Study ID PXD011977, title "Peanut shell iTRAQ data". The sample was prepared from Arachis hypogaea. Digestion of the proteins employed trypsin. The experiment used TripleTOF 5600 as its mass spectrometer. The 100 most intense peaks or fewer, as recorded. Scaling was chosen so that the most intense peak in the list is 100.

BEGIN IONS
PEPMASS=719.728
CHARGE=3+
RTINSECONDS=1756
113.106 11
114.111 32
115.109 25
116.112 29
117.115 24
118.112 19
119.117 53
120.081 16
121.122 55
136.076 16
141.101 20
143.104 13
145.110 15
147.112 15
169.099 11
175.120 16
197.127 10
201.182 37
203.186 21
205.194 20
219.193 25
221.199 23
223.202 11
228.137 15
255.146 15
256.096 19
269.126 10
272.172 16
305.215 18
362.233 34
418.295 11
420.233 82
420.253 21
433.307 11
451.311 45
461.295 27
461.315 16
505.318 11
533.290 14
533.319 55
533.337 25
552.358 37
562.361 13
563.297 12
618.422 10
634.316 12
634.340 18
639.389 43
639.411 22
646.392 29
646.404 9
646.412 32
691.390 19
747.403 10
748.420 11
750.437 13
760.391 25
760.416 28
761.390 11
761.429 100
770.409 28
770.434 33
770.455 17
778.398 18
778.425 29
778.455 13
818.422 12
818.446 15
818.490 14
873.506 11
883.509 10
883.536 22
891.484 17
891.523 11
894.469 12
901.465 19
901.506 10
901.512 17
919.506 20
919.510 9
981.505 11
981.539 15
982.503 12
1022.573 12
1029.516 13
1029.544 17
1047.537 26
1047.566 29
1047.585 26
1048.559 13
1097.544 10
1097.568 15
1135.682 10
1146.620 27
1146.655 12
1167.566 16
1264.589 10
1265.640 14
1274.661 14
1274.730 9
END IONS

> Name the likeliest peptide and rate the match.
[iTRAQ8plex]-DLLDGTQVQLMSTK[iTRAQ8plex] (prob. 99%)

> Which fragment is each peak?
y1: 451.311
y2: 552.358
y3: 639.389
y4: 770.434
y5: 883.536
b1: 420.233
b2: 533.319
b3: 646.404
b4: 761.429
b5: 818.446
b6: 919.506
b7: 1047.566
b8: 1146.620
b9: 1274.661
y1-18: 433.307
y11-18^2: 747.403
b6-18: 901.506
b7-18: 1029.544
a2: 505.318
a3: 618.422
reporter ion: 113.106
reporter ion: 114.111
reporter ion: 115.109
reporter ion: 116.112
reporter ion: 117.115
reporter ion: 118.112
reporter ion: 119.117
reporter ion: 121.122

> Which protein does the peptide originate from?
Uncharacterized protein (Ahy_A05g021729, A0A445CY69), residues 528 to 541; number of other genes with the same peptide: 1.

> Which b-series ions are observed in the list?
b1, b2, b3, b4, b5, b6, b7, b8 and b9.

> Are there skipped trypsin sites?
No.